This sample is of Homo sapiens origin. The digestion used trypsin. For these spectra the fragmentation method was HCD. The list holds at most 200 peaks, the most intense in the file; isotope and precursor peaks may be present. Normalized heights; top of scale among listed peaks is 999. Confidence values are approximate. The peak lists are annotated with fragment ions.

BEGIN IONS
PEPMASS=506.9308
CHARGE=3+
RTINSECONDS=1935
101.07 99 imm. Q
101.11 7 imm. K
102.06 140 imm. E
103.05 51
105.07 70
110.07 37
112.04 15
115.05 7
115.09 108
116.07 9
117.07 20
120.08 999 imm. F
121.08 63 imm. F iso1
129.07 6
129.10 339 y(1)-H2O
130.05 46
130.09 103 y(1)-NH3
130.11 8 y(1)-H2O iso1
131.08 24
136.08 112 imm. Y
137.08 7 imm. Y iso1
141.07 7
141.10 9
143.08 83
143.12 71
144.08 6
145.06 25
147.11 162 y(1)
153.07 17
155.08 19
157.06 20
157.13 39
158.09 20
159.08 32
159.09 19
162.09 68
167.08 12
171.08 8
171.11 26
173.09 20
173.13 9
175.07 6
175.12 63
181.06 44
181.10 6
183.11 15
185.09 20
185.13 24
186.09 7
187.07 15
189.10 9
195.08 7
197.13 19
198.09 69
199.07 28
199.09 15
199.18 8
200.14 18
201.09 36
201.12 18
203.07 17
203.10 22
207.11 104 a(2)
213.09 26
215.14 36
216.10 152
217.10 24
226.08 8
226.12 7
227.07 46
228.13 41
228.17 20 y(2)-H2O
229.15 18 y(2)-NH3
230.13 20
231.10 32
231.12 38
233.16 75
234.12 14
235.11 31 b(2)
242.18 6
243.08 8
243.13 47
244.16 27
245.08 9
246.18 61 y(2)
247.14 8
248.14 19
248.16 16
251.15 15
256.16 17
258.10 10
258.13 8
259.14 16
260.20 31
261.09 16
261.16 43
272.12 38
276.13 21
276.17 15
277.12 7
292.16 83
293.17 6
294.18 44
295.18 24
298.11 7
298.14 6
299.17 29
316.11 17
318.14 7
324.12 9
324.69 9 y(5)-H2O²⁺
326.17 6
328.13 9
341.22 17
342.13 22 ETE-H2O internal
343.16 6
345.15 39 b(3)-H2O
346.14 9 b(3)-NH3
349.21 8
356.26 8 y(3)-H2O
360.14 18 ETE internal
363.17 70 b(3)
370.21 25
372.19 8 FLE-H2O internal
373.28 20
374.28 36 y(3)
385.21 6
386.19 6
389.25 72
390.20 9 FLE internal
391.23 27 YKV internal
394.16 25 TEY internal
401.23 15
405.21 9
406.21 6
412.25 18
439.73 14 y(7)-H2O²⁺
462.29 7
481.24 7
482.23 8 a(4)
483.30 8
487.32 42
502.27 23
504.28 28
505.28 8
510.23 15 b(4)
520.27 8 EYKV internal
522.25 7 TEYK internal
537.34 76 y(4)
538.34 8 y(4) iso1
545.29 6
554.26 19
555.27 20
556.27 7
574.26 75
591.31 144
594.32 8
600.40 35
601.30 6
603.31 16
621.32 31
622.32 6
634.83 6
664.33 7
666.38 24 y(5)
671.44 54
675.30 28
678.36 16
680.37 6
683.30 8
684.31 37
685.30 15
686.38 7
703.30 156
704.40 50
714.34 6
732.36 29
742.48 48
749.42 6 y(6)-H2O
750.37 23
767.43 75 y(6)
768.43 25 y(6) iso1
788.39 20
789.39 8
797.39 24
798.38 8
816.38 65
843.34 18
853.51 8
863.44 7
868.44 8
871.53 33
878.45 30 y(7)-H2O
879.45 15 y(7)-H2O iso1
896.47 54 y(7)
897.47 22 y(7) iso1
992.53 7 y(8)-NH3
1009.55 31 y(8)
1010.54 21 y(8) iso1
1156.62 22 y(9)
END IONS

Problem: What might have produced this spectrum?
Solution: FSQFLETEYKVK
Reliability: confident, 99%

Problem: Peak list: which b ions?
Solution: b2, b3 and b4.

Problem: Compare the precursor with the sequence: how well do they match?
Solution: We calculate m/z 506.9328, so the error is -4.0 ppm.

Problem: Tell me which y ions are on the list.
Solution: y1, y2, y3, y4, y5, y6, y7, y8 and y9.